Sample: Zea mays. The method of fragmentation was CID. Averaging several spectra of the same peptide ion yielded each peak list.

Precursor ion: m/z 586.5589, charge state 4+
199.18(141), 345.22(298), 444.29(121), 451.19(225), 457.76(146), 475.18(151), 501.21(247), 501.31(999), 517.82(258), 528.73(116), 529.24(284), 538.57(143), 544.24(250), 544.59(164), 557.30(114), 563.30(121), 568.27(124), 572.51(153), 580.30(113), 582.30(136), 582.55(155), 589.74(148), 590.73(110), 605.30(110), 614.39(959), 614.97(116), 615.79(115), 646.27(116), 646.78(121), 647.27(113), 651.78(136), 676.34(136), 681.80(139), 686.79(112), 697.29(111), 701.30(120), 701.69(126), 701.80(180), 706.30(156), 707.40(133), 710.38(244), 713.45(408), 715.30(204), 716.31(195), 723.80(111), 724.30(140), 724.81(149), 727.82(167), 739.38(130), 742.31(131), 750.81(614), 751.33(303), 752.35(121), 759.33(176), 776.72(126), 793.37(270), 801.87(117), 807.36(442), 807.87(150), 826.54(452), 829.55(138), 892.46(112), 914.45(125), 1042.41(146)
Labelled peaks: y3 (345.22) | y4 (444.29) | y5 (501.31) | y10++ (517.82) | b13+++ (544.24) | parent-NH3++++ (582.30) | parent-NH3++++ 13C (582.55) | b9-H2O++ (589.74) | y6 (614.39) | b15+++ (614.97) | b10-H2O++ (646.27) | b10-NH3++ (646.78) | y13++ (707.40) | y7 (713.45) | b11-NH3++ (715.30) | b11++ (723.80) | b11++ 13C (724.30) | b11++ 13C2 (724.81) | b12-NH3++ (750.81) | b12-NH3++ 13C (751.33) | b12++ (759.33) | b13-NH3++ (807.36) | b13-NH3++ 13C (807.87) | y8 (826.54) | b8-NH3 (1042.41)
Peptide candidates:
- QSWC[Carbamidomethyl]RPDEHIHAIVIGVLGR (confidence 90%)
Calculated mass: 2342.2066 Da
Matched intensity: 55%
Bond coverage: 9 of 19
Order not shown by the fragments: Q1-D7, E8-I10, L18-R20